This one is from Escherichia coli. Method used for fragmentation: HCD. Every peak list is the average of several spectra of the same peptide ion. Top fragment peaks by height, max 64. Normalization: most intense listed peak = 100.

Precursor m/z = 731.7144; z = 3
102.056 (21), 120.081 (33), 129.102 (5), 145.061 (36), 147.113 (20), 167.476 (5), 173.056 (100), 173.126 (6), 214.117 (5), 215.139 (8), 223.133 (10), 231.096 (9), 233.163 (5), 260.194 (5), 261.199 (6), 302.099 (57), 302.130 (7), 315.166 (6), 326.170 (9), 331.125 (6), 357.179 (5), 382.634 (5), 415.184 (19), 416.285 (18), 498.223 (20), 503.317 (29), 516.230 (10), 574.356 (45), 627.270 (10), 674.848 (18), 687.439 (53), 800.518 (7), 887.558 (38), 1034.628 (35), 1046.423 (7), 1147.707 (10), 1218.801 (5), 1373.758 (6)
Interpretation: [+43.0058]-EELTEASNELFSLIASGVIK (99%)
Mods: carbamylation on the N-terminus
Elemental formula: C96H157N23O35
Share of listed intensity explained: 89%
Protein: Quinone oxidoreductase 1 (qorA, P28304)
Residues: 274-293
Species: Escherichia coli
Order not shown by the fragments: E5-E9, G17-V18
Peaks accounted for: {"147.11": "y1+", "260.19": "y2+", "416.29": "y4+", "503.32": "y5+", "574.36": "y6+", "687.44": "y7+", "800.52": "y8+", "887.56": "y9+", "1034.63": "y10+", "1147.71": "y11+", "173.06": "b1+", "302.10": "b2+", "415.18": "b3+", "516.23": "b4+", "1046.42": "b9+", "129.10": "y1-H2O+", "1373.76": "y13-NH3+", "498.22": "b4-H2O+", "627.27": "b5-H2O+", "145.06": "a1+", "215.14": "int LT", "231.10": "int TE", "302.13": "int TEA", "315.17": "int ASGV", "331.13": "int SNE", "357.18": "int NEL", "102.06": "Imm-E", "120.08": "Imm-F"}